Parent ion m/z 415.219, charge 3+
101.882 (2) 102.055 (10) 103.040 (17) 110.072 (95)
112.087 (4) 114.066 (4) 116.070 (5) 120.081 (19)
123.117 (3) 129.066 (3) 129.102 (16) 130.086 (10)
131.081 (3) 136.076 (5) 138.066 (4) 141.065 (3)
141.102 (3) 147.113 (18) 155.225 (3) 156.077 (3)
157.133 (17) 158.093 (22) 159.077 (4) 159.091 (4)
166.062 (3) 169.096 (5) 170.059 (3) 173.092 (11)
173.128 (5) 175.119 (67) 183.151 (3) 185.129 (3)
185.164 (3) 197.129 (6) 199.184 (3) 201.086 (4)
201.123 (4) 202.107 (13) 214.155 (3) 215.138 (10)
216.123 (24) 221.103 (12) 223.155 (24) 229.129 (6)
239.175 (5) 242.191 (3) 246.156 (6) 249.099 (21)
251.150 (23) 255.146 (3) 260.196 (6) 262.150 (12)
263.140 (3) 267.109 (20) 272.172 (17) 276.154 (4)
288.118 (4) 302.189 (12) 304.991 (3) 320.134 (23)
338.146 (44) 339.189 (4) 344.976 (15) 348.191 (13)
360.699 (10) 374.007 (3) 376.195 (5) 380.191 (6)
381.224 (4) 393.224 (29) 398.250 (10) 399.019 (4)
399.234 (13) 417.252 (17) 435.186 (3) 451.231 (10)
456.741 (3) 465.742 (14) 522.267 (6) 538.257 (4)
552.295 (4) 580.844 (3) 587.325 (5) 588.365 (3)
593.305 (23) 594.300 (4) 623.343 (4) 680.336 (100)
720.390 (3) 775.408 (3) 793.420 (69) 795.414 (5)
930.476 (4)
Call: IAEHLSAEFAR (high, 99%)
Modified residues: none
Calculated mass: 1242.6357 Da
Matched intensity: 65%
Backbone bonds with an ion: 9 of 10
Source protein: Argininosuccinate synthase (PTTT1_LOCUS7083, A0A8J9SPG7)
Location: 311-321
Species: Phaeodactylum tricornutum
Neutral mass: 1242.635 Da
Residues the ladder does not order: I1-A2
Fragment matches: y1 +R (175.119), y2 +A (246.156), y3 +F (393.224), y4 +E (522.267), y5 +A (593.305), y6 +S (680.336), y7 +L (793.420), y8 +H (930.476), y8^2+ (465.742), b2 +IA (185.129), b4 +EH (451.231), y1-NH3 (158.093), y2-NH3 (229.129), y3-NH3 (376.195), y7-H2O (775.408), y8-H2O^2+ (456.741), a2 (157.133), int. SA-CO (131.081), int. SA-H2O (141.065), int. SA (159.077), int. AE-CO (173.092), int. LS-CO (173.128), int. AE (201.086), int. LS (201.123), int. HL-CO (223.155), int. EH-H2O (249.099), int. HL (251.150), int. EH (267.109), int. SAE (288.118), int. AEH-H2O (320.134), int. AEH (338.146), int. EHL (380.191), int. SAEF (435.186), Imm-E (102.055), Imm-H (110.072), Imm-R-NH3 (112.087), Imm-F (120.081)

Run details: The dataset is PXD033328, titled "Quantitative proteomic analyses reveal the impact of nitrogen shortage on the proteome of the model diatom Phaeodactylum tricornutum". Organism(s): Phaeodactylum tricornutum. The sample: strain: Pt1 CCMP2561; material: cells; time: 7 days. The proteins were cleaved with trypsin. Spectra were recorded on Q Exactive HF using HCD fragmentation.